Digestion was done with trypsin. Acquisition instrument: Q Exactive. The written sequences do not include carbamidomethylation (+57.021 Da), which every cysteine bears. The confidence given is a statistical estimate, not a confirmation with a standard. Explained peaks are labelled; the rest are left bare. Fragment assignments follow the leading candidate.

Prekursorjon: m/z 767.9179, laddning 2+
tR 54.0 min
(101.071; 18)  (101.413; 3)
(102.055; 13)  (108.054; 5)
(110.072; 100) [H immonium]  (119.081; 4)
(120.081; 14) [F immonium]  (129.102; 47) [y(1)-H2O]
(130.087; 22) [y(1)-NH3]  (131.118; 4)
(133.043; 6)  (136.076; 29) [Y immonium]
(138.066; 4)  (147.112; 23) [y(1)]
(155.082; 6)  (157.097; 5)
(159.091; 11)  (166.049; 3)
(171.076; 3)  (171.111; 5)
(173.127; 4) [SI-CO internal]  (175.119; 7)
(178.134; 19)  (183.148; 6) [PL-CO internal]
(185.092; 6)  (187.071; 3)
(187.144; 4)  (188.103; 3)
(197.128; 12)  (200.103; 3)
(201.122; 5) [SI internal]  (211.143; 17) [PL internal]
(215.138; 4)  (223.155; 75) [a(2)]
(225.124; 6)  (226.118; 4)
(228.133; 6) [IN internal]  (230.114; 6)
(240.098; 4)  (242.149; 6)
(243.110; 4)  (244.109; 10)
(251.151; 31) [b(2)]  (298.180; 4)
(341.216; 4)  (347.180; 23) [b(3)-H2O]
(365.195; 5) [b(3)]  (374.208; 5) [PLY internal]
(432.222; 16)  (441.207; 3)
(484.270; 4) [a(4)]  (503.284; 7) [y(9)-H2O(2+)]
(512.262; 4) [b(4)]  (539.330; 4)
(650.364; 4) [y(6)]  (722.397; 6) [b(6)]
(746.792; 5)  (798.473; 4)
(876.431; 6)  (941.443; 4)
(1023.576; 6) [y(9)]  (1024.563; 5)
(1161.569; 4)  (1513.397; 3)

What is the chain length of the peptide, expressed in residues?
Residues: 13.

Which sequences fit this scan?
#1 HINFPLYTTTSIK (prob. 99%)

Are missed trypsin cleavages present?
None.

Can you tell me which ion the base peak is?
m/z 110.072 represents H immonium, namely the immonium ion of histidine.

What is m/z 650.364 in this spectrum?
mz=650.364; ion=y(6); description=the last 6 residues (TTTSIK), charge 1+